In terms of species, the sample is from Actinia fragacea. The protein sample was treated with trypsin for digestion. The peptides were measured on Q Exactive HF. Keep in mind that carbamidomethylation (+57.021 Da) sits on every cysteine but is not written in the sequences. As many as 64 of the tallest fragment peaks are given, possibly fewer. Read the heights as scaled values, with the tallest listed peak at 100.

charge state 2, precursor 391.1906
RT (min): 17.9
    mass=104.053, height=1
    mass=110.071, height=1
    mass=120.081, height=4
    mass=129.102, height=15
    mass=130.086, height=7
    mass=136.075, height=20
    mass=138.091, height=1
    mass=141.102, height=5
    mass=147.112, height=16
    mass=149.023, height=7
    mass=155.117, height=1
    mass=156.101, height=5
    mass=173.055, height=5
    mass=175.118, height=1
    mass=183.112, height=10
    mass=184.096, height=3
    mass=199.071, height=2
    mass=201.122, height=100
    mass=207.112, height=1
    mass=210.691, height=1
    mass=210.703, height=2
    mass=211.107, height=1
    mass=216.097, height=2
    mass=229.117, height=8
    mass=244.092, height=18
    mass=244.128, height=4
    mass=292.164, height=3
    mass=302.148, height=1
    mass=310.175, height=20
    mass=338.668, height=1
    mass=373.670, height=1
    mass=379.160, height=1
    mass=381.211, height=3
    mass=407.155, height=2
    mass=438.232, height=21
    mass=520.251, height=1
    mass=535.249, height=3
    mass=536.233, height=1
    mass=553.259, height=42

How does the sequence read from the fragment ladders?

The precursor is at m/z 391.1906, its charge is 2+, and its neutral mass is 780.367 Da.

y-ion ladder, read starting at the C-terminus, from H2O plus a proton (19.018):
y1 147.112: +128.094 = K
y2 310.175: +163.063 = Y
y3 381.211: +71.036 = A
y4 438.232: +57.021 = G
y5 553.259: +115.027 = D
Taking the last y ion from MH+ leaves 228.11 = a gap consistent with D + L/I, or E + V

From these steps alone: [228.11]DGAYK.

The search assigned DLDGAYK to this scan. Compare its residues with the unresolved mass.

228.11: DL, 228.111 by calculation
Whole peptide: calculated 780.365 Da, measured 780.367.

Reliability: confident
Peak identities:
y1-H2O	129.10
y1-NH3	130.09
imm(Y)	136.08
y1	147.11
int(DG)	173.06
a2	201.12
b2-H2O	211.11
b2	229.12
int(DGA)	244.09
y2-H2O	292.16
y2	310.18
y3	381.21
int(DGAY)	407.16
y4	438.23
y5-H2O	535.25
y5-NH3	536.23
y5	553.26